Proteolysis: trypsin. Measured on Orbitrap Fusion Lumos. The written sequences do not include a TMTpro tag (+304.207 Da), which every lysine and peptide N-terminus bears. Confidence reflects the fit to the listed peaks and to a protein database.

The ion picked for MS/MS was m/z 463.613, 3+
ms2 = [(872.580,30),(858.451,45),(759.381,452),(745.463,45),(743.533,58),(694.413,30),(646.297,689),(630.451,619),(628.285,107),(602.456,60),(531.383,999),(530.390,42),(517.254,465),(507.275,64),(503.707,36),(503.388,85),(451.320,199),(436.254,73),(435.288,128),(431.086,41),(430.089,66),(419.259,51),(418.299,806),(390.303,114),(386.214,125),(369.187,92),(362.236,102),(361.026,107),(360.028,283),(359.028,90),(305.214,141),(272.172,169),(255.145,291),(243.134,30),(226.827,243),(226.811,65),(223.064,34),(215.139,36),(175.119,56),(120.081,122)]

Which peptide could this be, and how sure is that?
LIVIEMNPR - 99%

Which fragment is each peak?
175.119: y1; 215.139: int. IE-CO; 243.134: int. IE; 255.145: y2-NH3; 272.172: y2; 305.214: whole tag; 369.187: y3-NH3; 386.214: y3; 390.303: a1; 418.299: b1; 503.388: a2; 517.254: y4; 531.383: b2; 602.456: a3; 628.285: y5-H2O; 630.451: b3; 646.297: y5; 743.533: b4; 759.381: y6; 858.451: y7; 872.580: b5